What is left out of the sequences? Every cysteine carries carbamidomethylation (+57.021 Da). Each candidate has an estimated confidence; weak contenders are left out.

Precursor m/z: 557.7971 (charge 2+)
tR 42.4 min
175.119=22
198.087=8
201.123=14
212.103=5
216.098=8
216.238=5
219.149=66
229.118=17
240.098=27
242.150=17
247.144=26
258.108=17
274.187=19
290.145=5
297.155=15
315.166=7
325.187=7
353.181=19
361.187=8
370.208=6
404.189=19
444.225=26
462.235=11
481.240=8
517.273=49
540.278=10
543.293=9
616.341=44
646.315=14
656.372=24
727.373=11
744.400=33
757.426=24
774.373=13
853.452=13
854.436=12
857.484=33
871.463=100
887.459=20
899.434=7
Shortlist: {"EQLQVLNDR": 0.99}
Mods: none; Molecular formula: C46H79N15O17; Protein: Neurofilament heavy polypeptide (NEFH, A0AAA9TL86); Protein positions: 94-102; Measured neutral mass: 1113.580 Da; Stretches of unproven order: E1-Q2
Fragment matches:
- y4, 517.273
- y5, 616.341
- y7, 857.484
- y6, 744.400
- b2-H2O, 240.098
- y1, 175.119
- b3-H2O, 353.181
- y3, 404.189
- b2, 258.108
- y6-NH3, 727.373
- b4-H2O, 481.240
- int QLQ, 370.208
- y2, 290.145

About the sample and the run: Material from Bos taurus was analysed. Conditions of this sample: material: hypothalamic arcuate nucleus. Digested with trypsin. Acquired on Q Exactive HF with HCD.